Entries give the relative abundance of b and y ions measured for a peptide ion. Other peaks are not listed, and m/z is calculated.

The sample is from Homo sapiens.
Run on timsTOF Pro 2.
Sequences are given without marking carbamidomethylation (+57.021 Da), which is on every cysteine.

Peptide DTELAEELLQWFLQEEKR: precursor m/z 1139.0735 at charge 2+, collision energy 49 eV
```
(303.214 61) (y2)
(346.124 27) (b3)
(459.209 27) (b4)
(530.246 11) (b5)
(561.299 55) (y4)
(659.288 30) (b6)
(689.358 44) (y5)
(788.331 11) (b7)
(802.442 41) (y6)
(901.415 100) (b8)
(949.510 35) (y7)
(1135.589 57) (y8)
(1142.558 10) (b10)
(1263.648 32) (y9)
(1328.637 29) (b11)
(1376.732 63) (y10)
(1475.705 38) (b12)
(1489.816 11) (y11)
(1588.789 11) (b13)
(1618.859 50) (y12)
```

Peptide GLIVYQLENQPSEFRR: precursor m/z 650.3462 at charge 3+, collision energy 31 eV
```
(284.197 15) (b3)
(383.265 31) (b4)
(517.262 8) (y8^2+)
(581.784 100) (y9^2+)
(638.326 64) (y10^2+)
(702.355 8) (y11^2+)
(783.887 28) (y12^2+)
(833.421 7) (y13^2+)
(889.963 21) (y14^2+)
(1275.644 18) (y10)
```

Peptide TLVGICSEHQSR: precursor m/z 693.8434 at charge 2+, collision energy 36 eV
```
(215.139 67) (b2)
(262.151 27) (y2)
(314.207 65) (b3)
(371.229 77) (b4)
(390.210 33) (y3)
(527.268 54) (y4)
(656.311 10) (y5)
(743.343 79) (y6)
(903.374 71) (y7)
(1016.458 11) (y8)
(1073.479 100) (y9)
(1172.548 68) (y10)
```

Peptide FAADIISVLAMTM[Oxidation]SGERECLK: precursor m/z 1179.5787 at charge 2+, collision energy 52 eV
```
(405.177 75) (b4)
(518.261 89) (b5)
(549.270 38) (y4)
(718.377 100) (b7)
(1125.503 23) (y9)
(1226.550 39) (y10)
(1357.591 41) (y11)
(1541.712 39) (y13)
```

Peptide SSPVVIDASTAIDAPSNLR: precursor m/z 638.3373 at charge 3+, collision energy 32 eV
```
(371.193 34) (b4)
(470.261 51) (b5)
(489.278 66) (y4)
(586.331 100) (y5)
(657.368 31) (y6)
(698.372 42) (b7)
(769.409 14) (b8)
(772.395 70) (y7)
(885.479 30) (y8)
(956.516 36) (y9)
(1144.596 14) (y11)
```

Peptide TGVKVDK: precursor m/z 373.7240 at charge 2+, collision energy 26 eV
```
(258.145 8) (b3)
(262.140 100) (y2)
(361.208 63) (y3)
(386.240 17) (b4)
(485.308 33) (b5)
(489.303 93) (y4)
(588.372 40) (y5)
(600.335 63) (b6)
(645.393 50) (y6)
```